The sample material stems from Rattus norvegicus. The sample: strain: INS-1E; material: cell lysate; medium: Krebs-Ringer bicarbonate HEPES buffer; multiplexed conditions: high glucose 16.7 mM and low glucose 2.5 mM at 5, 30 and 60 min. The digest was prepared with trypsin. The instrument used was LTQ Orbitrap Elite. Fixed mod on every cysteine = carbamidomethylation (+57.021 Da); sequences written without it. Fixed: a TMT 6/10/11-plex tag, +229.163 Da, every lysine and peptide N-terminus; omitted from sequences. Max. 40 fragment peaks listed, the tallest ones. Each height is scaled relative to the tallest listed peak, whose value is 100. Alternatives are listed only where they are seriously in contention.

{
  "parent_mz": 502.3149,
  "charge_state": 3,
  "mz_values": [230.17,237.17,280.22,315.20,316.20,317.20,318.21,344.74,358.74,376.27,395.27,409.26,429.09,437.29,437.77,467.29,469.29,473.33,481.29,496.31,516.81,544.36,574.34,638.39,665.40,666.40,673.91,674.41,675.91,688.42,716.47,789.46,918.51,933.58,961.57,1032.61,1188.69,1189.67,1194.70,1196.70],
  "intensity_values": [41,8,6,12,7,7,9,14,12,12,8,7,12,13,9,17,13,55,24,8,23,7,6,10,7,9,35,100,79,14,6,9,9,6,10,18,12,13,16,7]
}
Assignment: KETGSAPK - very high
PTMs: only the fixed ones
Elemental formula: C58[13C]12H120N13[15N]3O19
Calculated mass: 1503.9229 Da
Matched intensity: 41%
Cleavages seen: 7 of 7
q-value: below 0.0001
What each peak is:
- 230.17: intact tag
- 237.17: y2++
- 316.20: y4++
- 358.74: b2++
- 376.27: y1
- 409.26: b3++
- 437.77: b4++
- 473.33: y2
- 481.29: b5++
- 496.31: precursor-H2O+++
- 516.81: b6++
- 544.36: y3
- 688.42: y5
- 716.47: b2
- 789.46: y6
- 918.51: y7
- 933.58: a5
- 961.57: b5
- 1032.61: b6